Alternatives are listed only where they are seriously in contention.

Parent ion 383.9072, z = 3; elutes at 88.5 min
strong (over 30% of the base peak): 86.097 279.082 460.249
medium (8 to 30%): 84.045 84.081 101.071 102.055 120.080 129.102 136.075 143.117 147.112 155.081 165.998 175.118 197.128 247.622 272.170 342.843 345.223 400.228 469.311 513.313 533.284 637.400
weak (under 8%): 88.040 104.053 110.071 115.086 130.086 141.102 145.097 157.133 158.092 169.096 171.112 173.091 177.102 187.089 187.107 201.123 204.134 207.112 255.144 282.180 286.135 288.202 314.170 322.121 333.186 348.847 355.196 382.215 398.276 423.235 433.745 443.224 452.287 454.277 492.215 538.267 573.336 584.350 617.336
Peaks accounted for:
- 175.118: y_1+ +R
- 272.170: y_2+ +P
- 400.228: y_3+ +Q
- 513.313: y_4+ +I
- 584.350: y_5+ +A
- 171.112: b_1+ +(cam)-L
- 398.276: b_3+ +KV
- 469.311: b_4+ +A
- 637.400: b_6+ +PA
- 158.092: y_1-NH3+
- 255.144: y_2-NH3+
- 282.180: b_2-NH3+
- 141.102: b_2-H2O++
- 452.287: b_4-NH3+
- 143.117: a_1+
- 84.045: imm. Q-NH3
- 84.081: imm. K-NH3
- 86.097: imm. L/I
- 101.071: imm. Q
Sequence: (cam)-LKVAPAIQPR
Confidence: leaning
Competing matches: LK(cam)VAPAIQPR - doubtful

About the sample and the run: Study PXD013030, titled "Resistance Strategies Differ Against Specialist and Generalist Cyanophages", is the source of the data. The sample: organism: Synechococcus; treatment: cyanophage infection. For digestion, trypsin was used. Fragmentation: HCD; instrument: Q Exactive.